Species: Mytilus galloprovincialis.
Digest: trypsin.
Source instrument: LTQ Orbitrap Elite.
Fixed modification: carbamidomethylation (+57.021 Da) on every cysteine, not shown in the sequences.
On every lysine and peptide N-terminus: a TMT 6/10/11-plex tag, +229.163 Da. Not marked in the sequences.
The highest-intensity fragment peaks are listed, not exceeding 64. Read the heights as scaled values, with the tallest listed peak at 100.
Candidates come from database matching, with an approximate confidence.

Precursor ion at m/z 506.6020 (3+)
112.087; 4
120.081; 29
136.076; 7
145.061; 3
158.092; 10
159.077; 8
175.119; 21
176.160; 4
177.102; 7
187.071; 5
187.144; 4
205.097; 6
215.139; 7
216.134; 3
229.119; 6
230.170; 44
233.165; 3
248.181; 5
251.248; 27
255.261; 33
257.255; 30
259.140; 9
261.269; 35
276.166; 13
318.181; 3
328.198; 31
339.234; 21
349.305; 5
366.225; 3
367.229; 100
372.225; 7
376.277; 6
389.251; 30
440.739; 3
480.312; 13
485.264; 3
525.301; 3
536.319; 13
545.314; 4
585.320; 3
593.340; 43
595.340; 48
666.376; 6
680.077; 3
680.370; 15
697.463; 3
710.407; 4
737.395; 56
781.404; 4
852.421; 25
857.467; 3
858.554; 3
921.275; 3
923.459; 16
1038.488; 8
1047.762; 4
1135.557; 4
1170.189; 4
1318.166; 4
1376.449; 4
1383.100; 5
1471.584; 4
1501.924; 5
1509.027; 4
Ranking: {"HLDADGSGFLTR": 0.99}
Share of listed intensity explained: 69%; Bond coverage: 11 of 11; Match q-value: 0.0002; Protein match: Sulfhydryl light chain (MGAL_10B035165, A0A8B6BHU6); Residues: 94-105; Taxon: Mytilus galloprovincialis; Observed mass: 1516.784 Da
Peak annotations: 175.119 [y1], 276.166 [y2], 389.251 [y3], 536.319 [y4], 593.340 [y5], 680.370 [y6], 737.395 [y7], 852.421 [y8], 923.459 [y9], 1038.488 [y10], 367.229 [b1], 480.312 [b2], 595.340 [b3], 666.376 [b4], 781.404 [b5], 158.092 [y1-NH3], 259.140 [y2-NH3], 372.225 [y3-NH3], 339.234 [a1], 145.061 [internal GS], 159.077 [internal DA-CO], 177.102 [internal GF-CO], 187.071 [internal DA], 187.144 [internal LT-CO], 205.097 [internal GF], 215.139 [internal LT], 229.119 [internal LD], 318.181 [internal GFL], 112.087 [Imm-R-NH3], 120.081 [Imm-F], 230.170 [tag ion]